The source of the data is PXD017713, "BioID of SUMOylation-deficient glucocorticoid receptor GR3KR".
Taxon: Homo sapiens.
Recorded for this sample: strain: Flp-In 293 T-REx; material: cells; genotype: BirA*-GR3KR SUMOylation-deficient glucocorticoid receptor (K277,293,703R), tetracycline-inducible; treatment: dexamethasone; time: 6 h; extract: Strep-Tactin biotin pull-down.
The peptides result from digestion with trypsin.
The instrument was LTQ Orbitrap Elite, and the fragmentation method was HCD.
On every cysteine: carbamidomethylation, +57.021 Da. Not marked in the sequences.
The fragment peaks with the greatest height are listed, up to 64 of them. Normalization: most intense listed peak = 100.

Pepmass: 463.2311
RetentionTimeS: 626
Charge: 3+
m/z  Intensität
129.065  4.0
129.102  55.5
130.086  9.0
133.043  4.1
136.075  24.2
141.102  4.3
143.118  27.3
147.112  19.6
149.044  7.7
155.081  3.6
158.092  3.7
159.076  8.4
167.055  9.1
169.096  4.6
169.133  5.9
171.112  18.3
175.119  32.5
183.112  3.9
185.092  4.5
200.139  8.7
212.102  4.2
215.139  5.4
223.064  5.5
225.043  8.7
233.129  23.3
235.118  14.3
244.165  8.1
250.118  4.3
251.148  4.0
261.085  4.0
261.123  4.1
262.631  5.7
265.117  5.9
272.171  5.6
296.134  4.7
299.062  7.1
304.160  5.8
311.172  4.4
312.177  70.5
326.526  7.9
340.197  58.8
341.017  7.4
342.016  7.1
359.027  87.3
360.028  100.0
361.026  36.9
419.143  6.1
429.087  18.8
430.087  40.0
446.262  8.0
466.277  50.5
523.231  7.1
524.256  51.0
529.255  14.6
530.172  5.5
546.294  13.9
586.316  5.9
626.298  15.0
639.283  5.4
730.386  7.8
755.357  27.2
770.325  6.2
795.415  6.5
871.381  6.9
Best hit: KKPYTMDPDHR
Posterior probability: 99%
Formula: C60H94N18O18S
Intensity explained: 24%
Cleavages seen: 6 of 10
Neutral mass: 1386.671 Da
Residues the ladder does not order: P3-T5, P8-D9
Peaks accounted for: 129.10 b2++ | 136.08 Imm-Y | 158.09 y1-NH3 | 175.12 y1 | 262.63 y4++ | 312.18 y2 | 524.26 y4 | 639.28 y5 | 770.33 y6